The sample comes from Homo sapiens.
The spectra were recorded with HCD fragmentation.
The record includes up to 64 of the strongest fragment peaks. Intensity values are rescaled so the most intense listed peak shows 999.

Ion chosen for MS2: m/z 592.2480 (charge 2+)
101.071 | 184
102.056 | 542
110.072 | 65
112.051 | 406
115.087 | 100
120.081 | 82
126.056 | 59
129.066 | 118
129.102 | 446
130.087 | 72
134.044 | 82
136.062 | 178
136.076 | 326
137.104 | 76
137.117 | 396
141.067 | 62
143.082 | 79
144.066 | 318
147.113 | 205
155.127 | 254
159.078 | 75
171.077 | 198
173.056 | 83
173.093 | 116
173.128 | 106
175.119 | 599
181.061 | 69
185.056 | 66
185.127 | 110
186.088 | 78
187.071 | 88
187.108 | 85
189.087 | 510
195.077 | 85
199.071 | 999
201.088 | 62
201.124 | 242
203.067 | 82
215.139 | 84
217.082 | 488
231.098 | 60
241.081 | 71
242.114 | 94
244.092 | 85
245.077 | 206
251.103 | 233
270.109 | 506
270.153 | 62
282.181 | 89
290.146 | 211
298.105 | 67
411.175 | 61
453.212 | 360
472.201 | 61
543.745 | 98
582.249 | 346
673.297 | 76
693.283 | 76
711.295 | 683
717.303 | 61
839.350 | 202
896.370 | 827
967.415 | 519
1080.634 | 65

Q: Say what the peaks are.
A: 101.07 [imm(Q)], 102.06 [imm(E)], 129.07 [int AG], 136.08 [imm(Y)], 173.09 [int TA], 175.12 [y1], 186.09 [int GQ], 189.09 [a2], 199.07 [b2-H2O], 217.08 [b2], 270.11 [b3-H2O], 290.15 [y2], 411.18 [y6-H2O++], 453.21 [y3], 582.25 [y4], 693.28 [y5-H2O], 711.30 [y5], 839.35 [y6], 896.37 [y7], 967.42 [y8]

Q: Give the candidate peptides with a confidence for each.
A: DTAGQEEYDR, confident, 99%

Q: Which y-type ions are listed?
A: y1, y2, y3, y4, y5, y6, y7 and y8.

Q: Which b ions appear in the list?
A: b2.

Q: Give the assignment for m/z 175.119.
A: At m/z 175.119: y1, corresponding to the last residue (R), charge 1+.

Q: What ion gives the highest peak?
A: At m/z 199.071: b2-H2O, corresponding to the first 2 residues (DT), charge 1+ after loss of water.